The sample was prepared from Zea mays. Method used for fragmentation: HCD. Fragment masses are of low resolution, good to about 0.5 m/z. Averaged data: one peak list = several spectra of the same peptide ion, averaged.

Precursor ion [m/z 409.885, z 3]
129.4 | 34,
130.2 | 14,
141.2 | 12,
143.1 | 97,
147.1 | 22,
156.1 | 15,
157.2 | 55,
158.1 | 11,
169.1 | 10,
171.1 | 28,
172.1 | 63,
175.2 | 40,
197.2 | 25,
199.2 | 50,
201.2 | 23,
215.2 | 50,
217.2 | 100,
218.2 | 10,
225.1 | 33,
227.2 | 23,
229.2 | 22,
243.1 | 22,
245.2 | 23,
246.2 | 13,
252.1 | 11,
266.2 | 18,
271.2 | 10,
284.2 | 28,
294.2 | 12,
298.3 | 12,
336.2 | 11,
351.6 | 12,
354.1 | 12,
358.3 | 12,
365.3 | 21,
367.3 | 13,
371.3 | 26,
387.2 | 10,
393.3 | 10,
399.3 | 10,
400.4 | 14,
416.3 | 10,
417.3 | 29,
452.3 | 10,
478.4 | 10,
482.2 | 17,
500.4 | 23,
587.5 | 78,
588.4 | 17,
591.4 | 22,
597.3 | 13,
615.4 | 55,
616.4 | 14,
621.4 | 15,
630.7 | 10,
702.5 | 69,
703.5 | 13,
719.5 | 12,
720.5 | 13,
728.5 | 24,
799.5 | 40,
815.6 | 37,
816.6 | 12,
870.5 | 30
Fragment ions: 147.1 (y1); 284.2 (y2); 371.3 (y3); 615.4 (y5); 799.5 (y7); 400.4 (y7^2+); 870.5 (y8); 245.2 (b2); 358.3 (b3); 130.2 (y1-NH3); 266.2 (y2-H2O); 227.2 (b2-H2O); 298.3 (b6-H2O^2+); 217.2 (a2); 500.4 (b5 or y4); 728.5 (y6 or b7); 616.4 (y5 isotope)
Leading candidate: MLLAAIDESHK (confidence 99%)
Calculated monoisotopic mass: 1226.6329 Da
Bond coverage: 7 of 10
Order not fixed by the main ion series: M1-L2, A5-I6, D7-E8